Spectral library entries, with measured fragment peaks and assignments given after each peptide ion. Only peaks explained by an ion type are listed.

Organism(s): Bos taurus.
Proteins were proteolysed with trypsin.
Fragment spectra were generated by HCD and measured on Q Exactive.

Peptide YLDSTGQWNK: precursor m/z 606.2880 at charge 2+
147.1128/199 [y1]  249.1597/999 [a2]  277.1552/226 [b2]  632.3169/200 [y5]  733.3569/526 [y6]  820.3962/300 [y7]
935.4202/887 [y8]  1048.5078/180 [y9]
Probability correct: 0.99

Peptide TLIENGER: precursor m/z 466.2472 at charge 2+
175.1191/84 [y1]  187.1441/896 [a2]  199.1805/112 [LI-CO internal]  215.1390/379 [b2]  227.1750/41 [LI internal]  243.1342/53 [IE internal]
361.1834/40 [y3]  475.2259/210 [y4]  586.2580/49 [y5-H2O]  604.2679/452 [y5]  717.3524/999 [y6]
Probability correct: 0.99